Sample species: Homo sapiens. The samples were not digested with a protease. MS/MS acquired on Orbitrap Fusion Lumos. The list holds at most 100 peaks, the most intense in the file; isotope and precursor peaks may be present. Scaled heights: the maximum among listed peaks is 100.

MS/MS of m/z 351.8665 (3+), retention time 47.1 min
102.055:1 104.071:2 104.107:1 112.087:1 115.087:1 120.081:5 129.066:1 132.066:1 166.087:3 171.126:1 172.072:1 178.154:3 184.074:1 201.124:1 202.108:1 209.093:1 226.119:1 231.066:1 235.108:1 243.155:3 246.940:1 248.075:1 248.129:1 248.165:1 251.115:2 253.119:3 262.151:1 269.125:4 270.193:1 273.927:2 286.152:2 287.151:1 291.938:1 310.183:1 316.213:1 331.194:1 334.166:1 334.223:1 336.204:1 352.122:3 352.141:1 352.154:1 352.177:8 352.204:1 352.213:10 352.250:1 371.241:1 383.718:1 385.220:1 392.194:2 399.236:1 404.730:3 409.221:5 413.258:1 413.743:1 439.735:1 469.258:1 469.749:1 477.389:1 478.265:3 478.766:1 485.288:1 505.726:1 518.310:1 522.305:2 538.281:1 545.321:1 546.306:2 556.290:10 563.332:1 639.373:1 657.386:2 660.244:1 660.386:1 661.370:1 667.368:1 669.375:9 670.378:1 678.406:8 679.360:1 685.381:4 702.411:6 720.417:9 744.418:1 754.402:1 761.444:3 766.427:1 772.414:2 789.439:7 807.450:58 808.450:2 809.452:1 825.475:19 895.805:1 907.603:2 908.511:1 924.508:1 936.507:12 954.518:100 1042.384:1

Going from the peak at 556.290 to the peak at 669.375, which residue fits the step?
The spacing of 113.085 matches leucine or isoleucine (L/I), whose residue mass is 113.084.

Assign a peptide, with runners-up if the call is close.
VERIFRSF (confidence 99%)

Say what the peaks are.
166.09: y1, 253.12: y2, 409.22: y3, 556.29: y4, 669.38: y5, 825.48: y6, 954.52: y7, 385.22: b3, 235.11: y2-H2O, 392.19: y3-NH3, 538.28: y4-H2O, 404.73: y6-NH3 2+, 936.51: y7-H2O, 201.12: a2, 270.19: internal RI, 286.15: internal ER, 399.24: internal ERI, 546.31: internal ERIF, 102.06: Imm-E, 112.09: Imm-R-NH3, 120.08: Imm-F, 670.38: y5 isotope